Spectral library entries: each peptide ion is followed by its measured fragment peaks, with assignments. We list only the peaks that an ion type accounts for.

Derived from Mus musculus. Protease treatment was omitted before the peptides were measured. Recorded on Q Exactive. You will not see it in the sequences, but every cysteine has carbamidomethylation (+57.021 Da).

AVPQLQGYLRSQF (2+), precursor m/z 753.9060
{101.071, 3%} <imm. Q>
{120.081, 5%} <imm. F>
{136.075, 7%} <imm. Y>
{143.117, 8%} <a2>
{166.086, 2%} <y1>
{171.112, 2%} <b2>
{198.123, 7%} <internal PQ-CO>
{216.097, 2%} <internal SQ>
{226.118, 38%} <internal PQ>
{242.148, 2%} <internal QL>
{339.203, 13%} <internal PQL>
{537.275, 3%} <y4>
{650.363, 4%} <y5>
{870.447, 25%} <y7>
{998.496, 28%} <y8>
{1111.589, 36%} <y9>
{1239.643, 4%} <y10>
{1319.662, 17%} <y11-NH3>
{1336.682, 100%} <y11>
Posterior probability: 99%